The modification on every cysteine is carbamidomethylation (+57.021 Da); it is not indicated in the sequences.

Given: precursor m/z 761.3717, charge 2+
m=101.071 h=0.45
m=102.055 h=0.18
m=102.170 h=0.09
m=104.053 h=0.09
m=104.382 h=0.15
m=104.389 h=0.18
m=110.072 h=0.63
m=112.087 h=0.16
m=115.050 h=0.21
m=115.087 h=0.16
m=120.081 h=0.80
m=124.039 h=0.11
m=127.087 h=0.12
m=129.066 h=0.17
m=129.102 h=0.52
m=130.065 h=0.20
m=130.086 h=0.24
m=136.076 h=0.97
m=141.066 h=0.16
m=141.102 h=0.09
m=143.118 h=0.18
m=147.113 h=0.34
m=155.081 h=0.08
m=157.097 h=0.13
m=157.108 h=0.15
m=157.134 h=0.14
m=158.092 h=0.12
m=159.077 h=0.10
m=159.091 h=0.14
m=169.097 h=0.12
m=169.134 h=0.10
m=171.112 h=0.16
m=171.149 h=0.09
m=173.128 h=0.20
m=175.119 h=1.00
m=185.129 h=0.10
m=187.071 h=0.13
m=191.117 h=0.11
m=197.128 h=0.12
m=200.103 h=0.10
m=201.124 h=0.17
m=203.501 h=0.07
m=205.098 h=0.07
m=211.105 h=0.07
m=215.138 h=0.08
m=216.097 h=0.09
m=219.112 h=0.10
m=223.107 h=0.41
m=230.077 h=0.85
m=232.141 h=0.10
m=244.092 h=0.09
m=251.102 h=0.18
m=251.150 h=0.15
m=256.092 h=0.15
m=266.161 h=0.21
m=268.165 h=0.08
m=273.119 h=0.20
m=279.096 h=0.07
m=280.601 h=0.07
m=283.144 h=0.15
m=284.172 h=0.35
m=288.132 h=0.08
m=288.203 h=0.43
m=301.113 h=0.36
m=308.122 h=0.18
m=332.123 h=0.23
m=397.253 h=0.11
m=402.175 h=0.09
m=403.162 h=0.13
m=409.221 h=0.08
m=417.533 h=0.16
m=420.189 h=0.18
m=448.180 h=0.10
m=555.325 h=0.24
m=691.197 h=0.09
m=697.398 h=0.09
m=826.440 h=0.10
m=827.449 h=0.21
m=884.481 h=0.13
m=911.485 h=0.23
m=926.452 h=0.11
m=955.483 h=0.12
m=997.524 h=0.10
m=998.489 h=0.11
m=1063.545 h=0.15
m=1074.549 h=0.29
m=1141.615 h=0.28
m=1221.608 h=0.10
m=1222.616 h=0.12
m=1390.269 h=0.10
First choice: GGDAFYDQISALHK 0.99
PTMs: none | Chemical formula: C68H100N18O22 | Theoretical neutral mass: 1520.7260 Da | Mass error: +1.9 ppm | Explained intensity: 43% | Bond coverage: 9 of 13 | Source protein: Replication-associated recombination protein A (L490_3696, A0ABR4RMS1) | Position in protein: 265-278 | Observed mass: 1520.729 Da | Order taken from the database: D7-I9, S10-A11
Fragment assignments:
101.07	imm. Q
110.07	imm. H
115.05	b2
120.08	imm. F
129.10	y1-H2O
130.09	y1-NH3
136.08	imm. Y
147.11	y1
230.08	b3
244.09	internal GDA
266.16	y2-H2O
273.12	a4
284.17	y2
301.11	b4
397.25	y3
420.19	a5
448.18	b5
555.33	y5
911.49	y8
1074.55	y9
1221.61	y10
1222.62	y10 M+1

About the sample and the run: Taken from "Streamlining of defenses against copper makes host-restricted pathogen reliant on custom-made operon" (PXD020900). Species sampled: Bordetella bronchiseptica. The study examines how Bordetella species cope with copper excess. Bacteria grown in Stainer-Scholte medium with or without 2 mM CuSO4 were analysed by shotgun proteomics of soluble and insoluble fractions to find copper-induced proteins. Experimental condition: material: cells; medium: Stainer-Scholte medium. Proteolysis: trypsin. Recorded on Q Exactive.